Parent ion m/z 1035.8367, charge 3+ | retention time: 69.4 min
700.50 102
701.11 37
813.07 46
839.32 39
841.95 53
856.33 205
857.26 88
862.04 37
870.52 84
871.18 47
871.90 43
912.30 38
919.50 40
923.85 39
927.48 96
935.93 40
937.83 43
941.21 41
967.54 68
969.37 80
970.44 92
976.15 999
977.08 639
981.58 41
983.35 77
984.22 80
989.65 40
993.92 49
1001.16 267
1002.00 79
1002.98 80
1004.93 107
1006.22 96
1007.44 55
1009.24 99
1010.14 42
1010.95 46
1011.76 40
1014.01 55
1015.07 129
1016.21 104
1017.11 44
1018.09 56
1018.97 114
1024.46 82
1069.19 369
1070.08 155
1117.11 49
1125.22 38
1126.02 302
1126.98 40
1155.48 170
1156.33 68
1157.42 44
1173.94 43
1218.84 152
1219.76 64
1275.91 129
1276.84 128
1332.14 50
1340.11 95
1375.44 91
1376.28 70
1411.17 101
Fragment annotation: 700.50 (y13 2+) | 841.95 (y16 2+ +GPE) | 870.52 (y17 2+ +G) | 927.48 (y18 2+ +N) | 976.15 (y19 2+ +P) | 1069.19 (y21 2+ +AD) | 1126.02 (y22 2+ +L) | 1218.84 (y23 2+ +W) | 1275.91 (y24 2+ +N) | 1340.11 (y25 2+ +Q) | 1375.44 (y26 2+ +A) | 1411.17 (y27 2+ +A) | 856.33 (b7) | 969.37 (b8 +L) | 1155.48 (b10 +AD) | 1024.46 (y20-H2O 2+) | 839.32 (b7-NH3) | 857.26 (b7 M+1) | 1156.33 (b10 M+1)
Assignment: [Carbamidomethyl]-IDAAQNWLADPNGGPEGEEQIRGALAEAR (35%)

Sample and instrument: The digestion used trypsin. MS2 fragmentation method: CID. Low-resolution MS/MS; allow 0.5 m/z on fragment masses.